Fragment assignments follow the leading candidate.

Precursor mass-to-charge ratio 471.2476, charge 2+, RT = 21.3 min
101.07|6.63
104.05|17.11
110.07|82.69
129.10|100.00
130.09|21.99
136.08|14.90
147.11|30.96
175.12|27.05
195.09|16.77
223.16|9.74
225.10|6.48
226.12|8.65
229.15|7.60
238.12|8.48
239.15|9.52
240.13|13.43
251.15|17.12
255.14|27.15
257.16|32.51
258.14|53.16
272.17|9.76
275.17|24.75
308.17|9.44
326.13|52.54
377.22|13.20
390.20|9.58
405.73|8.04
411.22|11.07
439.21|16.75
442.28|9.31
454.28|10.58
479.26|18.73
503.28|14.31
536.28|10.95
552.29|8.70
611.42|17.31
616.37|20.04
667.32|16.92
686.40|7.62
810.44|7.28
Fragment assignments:
147.11 → y1
275.17 → y2
390.20 → y3
503.28 → y4
616.37 → y5
377.22 → y6^2
810.44 → y7
405.73 → y7^2
326.13 → b3
439.21 → b4
552.29 → b5
667.32 → b6
129.10 → y1-H2O
130.09 → y1-NH3
257.16 → y2-H2O
258.14 → y2-NH3
411.22 → a4
195.09 → internal GH
223.16 → internal HL-CO
251.15 → internal HL
308.17 → internal GHL
479.26 → internal HLLD
101.07 → imm Q
104.05 → imm M
110.07 → imm H
Suggested sequence: MGHLLDQK (near certain)
Modified residues: none; Monoisotopic mass: 940.4800 Da; Error: +0.6 ppm; Share of listed intensity explained: 77%; Cleavages seen: 7 of 7; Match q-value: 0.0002

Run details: The protease here was trypsin. Acquired on Q Exactive HF.